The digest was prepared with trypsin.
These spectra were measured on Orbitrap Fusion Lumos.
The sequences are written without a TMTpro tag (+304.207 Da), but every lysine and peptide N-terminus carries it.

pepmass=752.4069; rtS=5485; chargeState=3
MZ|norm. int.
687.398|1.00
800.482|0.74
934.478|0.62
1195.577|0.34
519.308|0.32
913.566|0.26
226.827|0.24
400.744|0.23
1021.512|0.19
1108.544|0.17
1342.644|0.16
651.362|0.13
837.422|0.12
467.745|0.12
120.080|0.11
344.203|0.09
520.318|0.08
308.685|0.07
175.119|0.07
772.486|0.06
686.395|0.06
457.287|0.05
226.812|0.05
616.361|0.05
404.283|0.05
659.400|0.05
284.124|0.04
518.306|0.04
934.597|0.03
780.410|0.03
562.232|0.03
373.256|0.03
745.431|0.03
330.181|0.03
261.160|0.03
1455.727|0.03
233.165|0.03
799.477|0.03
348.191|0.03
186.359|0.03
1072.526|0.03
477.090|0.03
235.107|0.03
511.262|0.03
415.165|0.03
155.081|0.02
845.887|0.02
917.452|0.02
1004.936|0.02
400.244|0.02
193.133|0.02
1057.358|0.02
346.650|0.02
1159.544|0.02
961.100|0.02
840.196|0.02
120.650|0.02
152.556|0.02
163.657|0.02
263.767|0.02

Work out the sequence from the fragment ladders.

The precursor has m/z 752.4069 and charge 3+, which gives a neutral mass of 2254.199 Da.

y ladder as read from the C-terminus, with water plus a proton (19.018) as the base:
y1 175.119: +156.101 = R
y3 373.256: +198.137 = a gap consistent with V + V
y4 520.318: +147.062 = F
y5 651.362: +131.044 = M
y6 780.410: +129.048 = E
y7 837.422: +57.012 = G
y8 934.478: +97.056 = P
y9 1021.512: +87.034 = S
y10 1108.544: +87.032 = S
y11 1195.577: +87.033 = S
y12 1342.644: +147.067 = F
y13 1455.727: +113.083 = L/I
MH+ minus the last y ion: 799.48 = residues left unassigned

We read the b series from the N-terminus, starting from a proton (1.007):
b1 404.283: +403.276 = V with the terminal +304.21
b2 519.308: +115.025 = D
b3 616.361: +97.053 = P
b4 687.398: +71.037 = A
b5 800.482: +113.084 = L/I
b6 913.566: +113.084 = L/I

These singly charged ions give only part of the sequence: VDPALLFSSSPGEMF(198.137 Da)R. Each L may be isoleucine.

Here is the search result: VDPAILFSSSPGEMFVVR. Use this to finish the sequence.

- VV: calculated 198.137, observed 198.137
The peptide's calculated mass is 2254.199 Da.

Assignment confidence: very high
Fragment annotation: F immonium = 120.080 | int(PG) = 155.081 | y1+ = 175.119 | int(LF-CO) = 233.165 | int(FS) = 235.107 | int(LF) = 261.160 | int(DPA) = 284.124 | int(LFS-H2O) = 330.181 | int(LFS) = 348.191 | y3+ = 373.256 | b1+ = 404.283 | int(PGEM) = 415.165 | y8++ = 467.745 | y9++ = 511.262 | b2+ = 519.308 | y4+ = 520.318 | int(PGEMF) = 562.232 | b3+ = 616.361 | y5+ = 651.362 | a4+ = 659.400 | b4+ = 687.398 | a5+ = 772.486 | y6+ = 780.410 | b5+ = 800.482 | y7+ = 837.422 | b6+ = 913.566 | y8-NH3+ = 917.452 | y8+ = 934.478 | y9+ = 1021.512 | y10+ = 1108.544 | y11+ = 1195.577 | y12+ = 1342.644 | y13+ = 1455.727